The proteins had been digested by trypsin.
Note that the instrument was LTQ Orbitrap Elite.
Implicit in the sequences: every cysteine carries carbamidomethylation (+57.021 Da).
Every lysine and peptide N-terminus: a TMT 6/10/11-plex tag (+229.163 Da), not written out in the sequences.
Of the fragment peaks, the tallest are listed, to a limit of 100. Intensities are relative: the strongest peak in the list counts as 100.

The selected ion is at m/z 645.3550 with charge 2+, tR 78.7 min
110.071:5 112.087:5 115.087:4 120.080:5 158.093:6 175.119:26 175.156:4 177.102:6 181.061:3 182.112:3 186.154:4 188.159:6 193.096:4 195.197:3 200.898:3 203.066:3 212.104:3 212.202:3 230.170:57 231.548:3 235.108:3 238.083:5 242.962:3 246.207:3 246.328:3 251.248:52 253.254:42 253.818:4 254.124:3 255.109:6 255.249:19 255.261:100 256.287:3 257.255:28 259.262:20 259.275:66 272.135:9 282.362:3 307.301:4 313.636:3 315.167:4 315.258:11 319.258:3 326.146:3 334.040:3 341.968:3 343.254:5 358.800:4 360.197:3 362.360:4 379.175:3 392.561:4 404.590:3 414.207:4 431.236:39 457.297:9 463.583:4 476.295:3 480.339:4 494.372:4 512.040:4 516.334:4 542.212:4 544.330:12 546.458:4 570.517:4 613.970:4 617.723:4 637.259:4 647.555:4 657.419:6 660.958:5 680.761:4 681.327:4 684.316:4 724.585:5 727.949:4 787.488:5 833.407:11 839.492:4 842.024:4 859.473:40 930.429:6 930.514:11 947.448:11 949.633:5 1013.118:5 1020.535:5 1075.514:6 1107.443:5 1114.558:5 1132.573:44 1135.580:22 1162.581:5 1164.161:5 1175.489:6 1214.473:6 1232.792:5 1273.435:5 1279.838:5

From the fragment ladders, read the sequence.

Precursor (2+) at m/z 645.3550: neutral mass 1288.695 Da.

The y series goes from the C-terminus, and its starting value is water plus a proton (19.018):
y1 175.119: +156.101 = R
y3 360.197: +185.078 = a gap that fits A + N, or G + Q (order open)
y4 431.236: +71.039 = A
y ion 833.407: +402.171 = an unassigned stretch
y ion 947.448: +114.041 = N
Going from the last y ion to the whole peptide (MH+): 342.25 = L/I with the terminal +229.16

b series, N-terminal residue first, counted from a proton (1.007):
b1 343.254: +342.247 = L/I with the terminal +229.16
b2 457.297: +114.043 = N
b3 544.330: +87.033 = S
b4 657.419: +113.089 = L/I
b6 859.473: +202.054 = a gap that fits D + S (order open)
b7 930.514: +71.041 = A
Taking water and the last b ion from MH+ leaves 341.18 = an unassigned stretch

These singly charged ions give only part of the sequence: LNSL[gap 202.054]A[gap 185.078]R. L = Leu or Ile.

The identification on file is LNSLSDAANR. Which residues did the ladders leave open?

- SD: calculated 202.059, observed 202.054
- AN: calculated 185.080, observed 185.078
Its calculated mass is 1288.694 Da, and the precursor gives 1288.695.

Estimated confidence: 99%
Annotation:
mz,ion
112.087,immonium R-NH3
158.093,y1-NH3
175.119,y1
230.170,intact tag
272.135,y2-NH3
315.167,int NSL
315.258,a1
343.254,b1
360.197,y3
414.207,y4-NH3
431.236,y4
457.297,b2
516.334,a3
544.330,b3
657.419,b4
833.407,y8
859.473,b6
930.429,y9-NH3
930.514,b7
947.448,y9